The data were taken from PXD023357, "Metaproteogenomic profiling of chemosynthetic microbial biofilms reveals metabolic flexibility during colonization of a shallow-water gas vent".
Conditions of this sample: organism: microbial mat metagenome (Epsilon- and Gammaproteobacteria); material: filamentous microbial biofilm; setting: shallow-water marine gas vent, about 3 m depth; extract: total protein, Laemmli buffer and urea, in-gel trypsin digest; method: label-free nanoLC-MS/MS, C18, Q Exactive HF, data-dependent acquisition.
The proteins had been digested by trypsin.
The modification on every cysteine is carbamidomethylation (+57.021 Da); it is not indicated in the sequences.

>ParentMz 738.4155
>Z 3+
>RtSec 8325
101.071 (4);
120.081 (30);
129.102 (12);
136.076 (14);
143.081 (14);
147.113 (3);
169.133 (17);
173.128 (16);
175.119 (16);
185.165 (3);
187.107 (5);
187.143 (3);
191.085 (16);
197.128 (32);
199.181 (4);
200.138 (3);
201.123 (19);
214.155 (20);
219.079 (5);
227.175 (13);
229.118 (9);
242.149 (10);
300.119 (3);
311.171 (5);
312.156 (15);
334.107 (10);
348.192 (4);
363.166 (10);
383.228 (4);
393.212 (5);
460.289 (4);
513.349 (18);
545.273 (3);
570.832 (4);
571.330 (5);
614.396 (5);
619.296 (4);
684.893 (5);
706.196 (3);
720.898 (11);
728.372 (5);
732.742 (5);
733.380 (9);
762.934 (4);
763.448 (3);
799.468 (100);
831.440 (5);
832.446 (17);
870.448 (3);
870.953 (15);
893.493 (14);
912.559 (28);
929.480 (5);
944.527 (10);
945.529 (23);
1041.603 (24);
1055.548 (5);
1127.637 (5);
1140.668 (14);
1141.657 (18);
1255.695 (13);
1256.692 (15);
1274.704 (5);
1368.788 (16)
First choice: QLSVFNGVLDVEINATPIKR - 99%
Elemental formula: C99H165N27O30; Precursor error: +1.4 ppm; Share of listed intensity explained: 57%; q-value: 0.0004; Order not shown by the fragments: Q1-L2, S3-V4, F5-N6, G7-V8, N14-A15, P17-K19
Identified fragments:
y1	175.119
y4	513.349
y5	614.396
y7	799.468
y8	912.559
y9	1041.603
y10	1140.668
y11	1255.695
y12	1368.788
y12++	684.893
y14++	762.934
y16++	893.493
b2	242.149
y3-NH3++	200.138
b3-H2O	311.171
b3-NH3	312.156
b7-H2O	728.372
b10-H2O	1055.548
a1	101.071
a2	214.155
precursor-NH3+++	732.742
int LS-CO	173.128
int SV	187.107
int LS	201.123
int LD	229.118
int ATPI	383.228
F immonium	120.081
y11 isotope	1256.692